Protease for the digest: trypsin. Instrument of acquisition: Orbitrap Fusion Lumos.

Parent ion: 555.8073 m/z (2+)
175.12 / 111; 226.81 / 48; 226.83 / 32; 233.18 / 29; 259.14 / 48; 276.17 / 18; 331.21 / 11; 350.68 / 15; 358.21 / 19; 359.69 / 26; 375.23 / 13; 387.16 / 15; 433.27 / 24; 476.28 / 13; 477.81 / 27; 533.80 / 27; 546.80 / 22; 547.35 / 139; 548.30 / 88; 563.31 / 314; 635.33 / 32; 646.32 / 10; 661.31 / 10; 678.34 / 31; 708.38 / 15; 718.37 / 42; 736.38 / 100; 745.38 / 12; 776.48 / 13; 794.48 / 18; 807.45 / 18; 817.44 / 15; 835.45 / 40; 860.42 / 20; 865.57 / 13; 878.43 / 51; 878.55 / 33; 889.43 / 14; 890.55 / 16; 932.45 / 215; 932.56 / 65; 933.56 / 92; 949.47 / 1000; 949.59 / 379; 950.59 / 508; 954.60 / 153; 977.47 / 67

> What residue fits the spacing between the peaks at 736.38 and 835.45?
A difference of 99.07 is observed; it matches valine (V), residue mass 99.07.

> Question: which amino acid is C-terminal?
The residue is arginine (R).

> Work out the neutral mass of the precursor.
Evaluating 2 × (m/z − 1.00728) gives 1109.600 Da.

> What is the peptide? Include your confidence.
(+304.21)-QDSTVTR [99%]

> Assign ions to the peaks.
y1 175.12
y2-NH3 259.14
y2 276.17
y3-NH3 358.21
y3 375.23
b1 433.27
y4 476.28
p-H2O 2+ 546.80
b2 548.30
y5 563.31
b3 635.33
y6-NH3 661.31
y6 678.34
a4 708.38
b4-H2O 718.37
b4 736.38
a5 807.45
b5-H2O 817.44
b5 835.45